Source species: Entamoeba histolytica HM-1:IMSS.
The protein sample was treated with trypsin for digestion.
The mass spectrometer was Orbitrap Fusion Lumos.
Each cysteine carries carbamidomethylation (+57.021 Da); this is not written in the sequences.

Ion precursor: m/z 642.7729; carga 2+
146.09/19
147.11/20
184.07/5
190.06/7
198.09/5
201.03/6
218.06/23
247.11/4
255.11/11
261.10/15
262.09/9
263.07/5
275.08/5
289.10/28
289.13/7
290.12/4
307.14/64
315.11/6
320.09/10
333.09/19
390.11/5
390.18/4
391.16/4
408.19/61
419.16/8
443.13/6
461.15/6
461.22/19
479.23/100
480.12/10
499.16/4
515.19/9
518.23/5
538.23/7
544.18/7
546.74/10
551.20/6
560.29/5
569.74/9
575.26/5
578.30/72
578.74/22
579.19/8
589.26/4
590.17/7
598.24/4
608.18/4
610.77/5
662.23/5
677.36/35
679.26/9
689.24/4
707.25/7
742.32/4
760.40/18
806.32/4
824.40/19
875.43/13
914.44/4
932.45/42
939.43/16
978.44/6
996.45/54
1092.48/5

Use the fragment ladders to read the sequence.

Precursor m/z 642.7729 at 2+ works out to 1283.531 Da neutral mass.

In the y series, reading runs from the C-terminus and begins at water plus a proton (19.018):
y1 147.11: +128.09 = K
y2 307.14: +160.03 = C(+57.02)
y3 408.19: +101.05 = T
y4 479.23: +71.04 = A
y5 578.30: +99.07 = V
y6 677.36: +99.06 = V
y7 824.40: +147.04 = M(+15.99)
y8 939.43: +115.03 = D
y9 996.45: +57.02 = G
MH+ exceeds the last y ion by 288.09, corresponding to a gap that fits C(+57.02) + Q (order open)

b series, read from the N-terminus, beginning at a proton (1.007):
b ion 289.10: +288.09 = a gap that fits C(+57.02) + Q (order open)
b ion 461.15: +172.05 = a gap that fits D + G (order open)
b ion 608.18: +147.03 = M(+15.99)
b ion 707.25: +99.07 = V
b ion 806.32: +99.07 = V

These singly charged ions give only part of the sequence: <288.09>GDM[+15.9949]VVATCK.

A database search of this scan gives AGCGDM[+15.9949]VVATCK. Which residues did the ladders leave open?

AGC[+57.0215] weighs 288.089, for the gap of 288.09.
The peptide's calculated mass is 1283.531 Da.

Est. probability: 0.99
Peaks accounted for:
147.11: y1
190.06: internal-GC-CO
218.06: internal-GC
247.11: internal-M[+15.9949]V
261.10: a3
262.09: internal-TC
263.07: internal-DM[+15.9949]
275.08: internal-GCG
289.10: b3
289.13: y2-H2O
290.12: y2-NH3
307.14: y2
320.09: internal-GDM[+15.9949]
333.09: internal-CGD
390.11: internal-GCGD
390.18: y3-H2O
391.16: y3-NH3
408.19: y3
419.16: internal-GDM[+15.9949]V
443.13: b5-H2O
461.15: b5
461.22: y4-H2O
479.23: y4
480.12: internal-CGDM[+15.9949]
544.18: b6-CH4SO
546.74: y10-CH4SO++
560.29: y5-H2O
569.74: y10-H2O++
578.30: y5
578.74: y10++
590.17: b6-H2O
608.18: b6
610.77: precursor-CH4SO++
677.36: y6
679.26: a7
689.24: b7-H2O
707.25: b7
742.32: b8-CH4SO
760.40: y7-CH4SO
806.32: b8
824.40: y7
875.43: y8-CH4SO
932.45: y9-CH4SO
939.43: y8
978.44: y9-H2O
996.45: y9
1092.48: y10-CH4SO